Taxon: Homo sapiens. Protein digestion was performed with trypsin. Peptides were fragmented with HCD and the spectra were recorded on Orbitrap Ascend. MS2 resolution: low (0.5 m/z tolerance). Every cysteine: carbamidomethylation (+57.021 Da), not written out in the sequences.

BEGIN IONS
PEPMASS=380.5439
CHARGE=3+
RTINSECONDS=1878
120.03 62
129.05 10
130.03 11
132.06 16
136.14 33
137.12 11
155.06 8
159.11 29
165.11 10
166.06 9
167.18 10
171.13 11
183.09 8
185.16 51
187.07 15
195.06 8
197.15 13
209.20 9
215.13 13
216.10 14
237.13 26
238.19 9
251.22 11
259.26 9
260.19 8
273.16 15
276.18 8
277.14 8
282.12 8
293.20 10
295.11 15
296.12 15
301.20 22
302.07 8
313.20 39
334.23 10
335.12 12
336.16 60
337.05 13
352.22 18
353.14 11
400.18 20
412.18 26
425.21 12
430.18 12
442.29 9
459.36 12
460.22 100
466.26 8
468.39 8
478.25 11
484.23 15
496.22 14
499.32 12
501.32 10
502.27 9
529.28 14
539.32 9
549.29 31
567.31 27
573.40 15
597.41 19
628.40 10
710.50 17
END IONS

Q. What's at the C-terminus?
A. R (arginine).

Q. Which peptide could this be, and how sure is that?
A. TLHGSALFQR(+10) (confident, 99%)

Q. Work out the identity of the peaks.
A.
  120.03 immonium F
  167.18 y1-H2O
  185.16 y1
  197.15 b2-H2O
  215.13 b2
  313.20 y2
  334.23 b3-H2O
  352.22 b3
  442.29 y3-H2O
  460.22 y3
  478.25 b9(2+) or b5-H2O
  496.22 b5
  549.29 b6-H2O
  567.31 b6
  573.40 y4

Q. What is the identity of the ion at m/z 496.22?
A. That's b5 at m/z 496.22, in other words the first 5 residues (TLHGS), charge 1+.

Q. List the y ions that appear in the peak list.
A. y1, y2, y3 and y4.

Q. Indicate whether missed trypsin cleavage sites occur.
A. None.